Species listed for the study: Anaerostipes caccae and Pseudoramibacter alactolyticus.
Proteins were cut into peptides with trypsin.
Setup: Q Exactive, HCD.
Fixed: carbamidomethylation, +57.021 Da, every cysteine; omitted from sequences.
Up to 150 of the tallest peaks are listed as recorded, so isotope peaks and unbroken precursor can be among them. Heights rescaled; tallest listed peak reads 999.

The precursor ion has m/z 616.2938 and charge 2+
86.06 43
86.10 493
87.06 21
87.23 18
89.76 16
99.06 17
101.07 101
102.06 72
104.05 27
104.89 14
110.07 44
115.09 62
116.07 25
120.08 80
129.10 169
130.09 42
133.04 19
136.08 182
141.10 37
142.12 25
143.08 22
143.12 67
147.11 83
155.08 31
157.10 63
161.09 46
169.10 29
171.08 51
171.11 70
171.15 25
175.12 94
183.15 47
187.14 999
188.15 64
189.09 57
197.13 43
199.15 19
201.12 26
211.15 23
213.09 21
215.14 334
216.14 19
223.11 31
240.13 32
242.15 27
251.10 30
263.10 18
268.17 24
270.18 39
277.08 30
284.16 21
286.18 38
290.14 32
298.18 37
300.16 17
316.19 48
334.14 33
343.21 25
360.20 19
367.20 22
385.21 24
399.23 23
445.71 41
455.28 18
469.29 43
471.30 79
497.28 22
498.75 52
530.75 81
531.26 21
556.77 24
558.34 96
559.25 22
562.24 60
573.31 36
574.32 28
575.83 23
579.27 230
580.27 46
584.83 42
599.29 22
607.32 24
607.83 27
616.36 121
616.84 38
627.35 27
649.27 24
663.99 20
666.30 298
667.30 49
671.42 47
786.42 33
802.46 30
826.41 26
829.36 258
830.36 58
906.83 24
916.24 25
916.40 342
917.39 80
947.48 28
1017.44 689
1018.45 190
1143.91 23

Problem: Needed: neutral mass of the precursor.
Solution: 1230.573 Da. Working: subtract the proton mass 1.00728 from the m/z, then multiply by 2.

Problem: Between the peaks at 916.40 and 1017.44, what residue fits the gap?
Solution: The gap is 101.04, which matches threonine (T), residue mass 101.05.

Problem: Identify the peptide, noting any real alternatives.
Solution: TLTSYSPCFR (very strong)

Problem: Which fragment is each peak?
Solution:
- immonium L/I, 86.10
- immonium F, 120.08
- immonium C(cam), 133.04
- immonium Y, 136.08
- internal-TS-CO, 161.09
- internal-TS-H2O, 171.08
- y1, 175.12
- a2, 187.14
- a2 iso1, 188.15
- internal-TS, 189.09
- b2-H2O, 197.13
- b2, 215.14
- b2 iso1, 216.14
- internal-SY-CO, 223.11
- internal-SY, 251.10
- b3-H2O, 298.18
- b3, 316.19
- b4-H2O, 385.21
- y9-H2O(2+), 556.77
- y4-NH3, 562.24
- y4, 579.27
- y4 iso1, 580.27
- y5-NH3, 649.27
- y5, 666.30
- y6, 829.36
- y7, 916.40
- y8, 1017.44
- y8 iso1, 1018.45

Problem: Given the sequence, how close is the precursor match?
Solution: The calculated m/z comes out at 616.2924, for an error of +2.2 ppm.

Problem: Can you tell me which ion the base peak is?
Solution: The signal at m/z 187.14 corresponds to a2, namely the first 2 residues (TL), charge 1+, minus CO.